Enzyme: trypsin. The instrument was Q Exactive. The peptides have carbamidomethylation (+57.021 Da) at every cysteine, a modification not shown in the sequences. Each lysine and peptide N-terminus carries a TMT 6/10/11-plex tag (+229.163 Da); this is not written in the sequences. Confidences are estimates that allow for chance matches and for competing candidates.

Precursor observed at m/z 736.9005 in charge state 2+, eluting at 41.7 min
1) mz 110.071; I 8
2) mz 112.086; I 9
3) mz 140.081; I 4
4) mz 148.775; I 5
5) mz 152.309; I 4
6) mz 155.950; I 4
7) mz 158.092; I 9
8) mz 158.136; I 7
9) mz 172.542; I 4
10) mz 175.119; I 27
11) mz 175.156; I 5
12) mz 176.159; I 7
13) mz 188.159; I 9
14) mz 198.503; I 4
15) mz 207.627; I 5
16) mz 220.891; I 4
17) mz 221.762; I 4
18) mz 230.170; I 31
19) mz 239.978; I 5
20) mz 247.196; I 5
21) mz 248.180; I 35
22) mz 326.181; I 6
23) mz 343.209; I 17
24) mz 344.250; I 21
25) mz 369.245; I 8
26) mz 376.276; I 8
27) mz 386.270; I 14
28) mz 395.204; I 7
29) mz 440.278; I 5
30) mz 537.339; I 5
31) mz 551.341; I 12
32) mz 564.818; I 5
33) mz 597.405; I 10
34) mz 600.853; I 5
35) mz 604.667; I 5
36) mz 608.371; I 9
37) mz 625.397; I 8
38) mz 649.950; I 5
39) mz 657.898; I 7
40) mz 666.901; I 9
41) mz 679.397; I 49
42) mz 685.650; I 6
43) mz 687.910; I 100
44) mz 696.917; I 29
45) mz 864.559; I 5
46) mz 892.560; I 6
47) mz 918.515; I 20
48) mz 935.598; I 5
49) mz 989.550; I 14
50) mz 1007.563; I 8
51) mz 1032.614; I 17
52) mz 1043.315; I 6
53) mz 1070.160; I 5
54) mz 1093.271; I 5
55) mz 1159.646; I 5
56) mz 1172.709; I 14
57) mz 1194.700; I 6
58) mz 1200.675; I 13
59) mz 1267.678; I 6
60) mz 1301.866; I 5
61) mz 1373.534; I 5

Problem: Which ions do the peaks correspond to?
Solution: y1 +R (175.119), y3 +PA (343.209), b1 +R (386.270), b4 +APA (625.397), b7 +PLG (892.560), y1-NH3 (158.092), y3-NH3 (326.181), y10-H3PO4 (918.515), y11-H3PO4 (989.550), b2-NH3 (440.278), b3-NH3 (537.339), b4-NH3 (608.371), b9-H3PO4 (1032.614), b11-H3PO4++ (600.853), a4 (597.405), a7 (864.559), parent-H3PO4++ (687.910), immonium R-NH3 (112.086), intact tag (230.170)

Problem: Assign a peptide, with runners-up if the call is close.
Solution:
#1 RAPAPLGAS[+79.9663]PAR, probability 0.99

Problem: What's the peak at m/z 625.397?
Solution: m/z: 625.397 | Ion: b4 | Description: the first 4 residues (RAPA), charge 1+

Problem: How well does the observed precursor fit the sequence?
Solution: +0.1 ppm, based on a calculated m/z of 736.9005.

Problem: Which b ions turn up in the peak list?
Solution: b1, b4 and b7.

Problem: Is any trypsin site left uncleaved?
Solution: Yes, 1; the enzyme did not cut after R1.